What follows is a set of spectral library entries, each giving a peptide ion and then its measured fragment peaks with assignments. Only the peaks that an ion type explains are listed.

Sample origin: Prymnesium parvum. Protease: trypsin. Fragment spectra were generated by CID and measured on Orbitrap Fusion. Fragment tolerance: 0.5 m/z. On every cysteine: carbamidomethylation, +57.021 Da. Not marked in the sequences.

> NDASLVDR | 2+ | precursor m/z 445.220
202.09 14 a2+
230.10 75 b2+
290.18 27 y2+
301.18 62 b3+
370.13 12 b4-H2O+
388.18 32 b4+
389.25 55 y3+
436.21 90 prec-H2O++
483.20 21 b5-H2O+
501.19 10 b5+
502.38 53 y4+
589.38 93 y5+
660.38 100 y6+
Estimated probability: 99%

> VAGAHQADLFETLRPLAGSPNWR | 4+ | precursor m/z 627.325
286.64 19 y4++
418.21 14 b5-H2O+
432.23 24 b9++
505.85 53 b10++
570.39 25 b11++
572.38 100 y4+
577.30 15 y10++
611.81 18 b12-H2O++
618.35 55 b7-NH3+
633.88 29 y11++
684.38 60 y12++
716.32 17 y6+
748.91 59 y13++
755.43 33 b14++
779.52 31 y21+++
822.59 14 y14++
863.43 56 b9+
864.48 13 b9+ iso1
896.05 12 b17++
924.54 24 b18++
967.98 27 b19++
1010.49 12 b10+
Estimated probability: 99%

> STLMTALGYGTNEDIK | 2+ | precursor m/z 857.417
618.29 17 y5+
700.36 41 b7-H2O+
702.37 23 y6-NH3+
718.42 20 b7+
757.31 30 b8-H2O+
775.36 17 b8+
776.37 48 y7+
848.51 69 prec-H2O++
920.41 23 b9-H2O+
938.34 19 b9+
939.53 40 y8+
996.52 100 y9+
1109.56 35 y10+
1180.69 15 y11+
1210.43 18 b12+
1281.87 33 y12+
1567.77 26 b15+
Estimated probability: 99%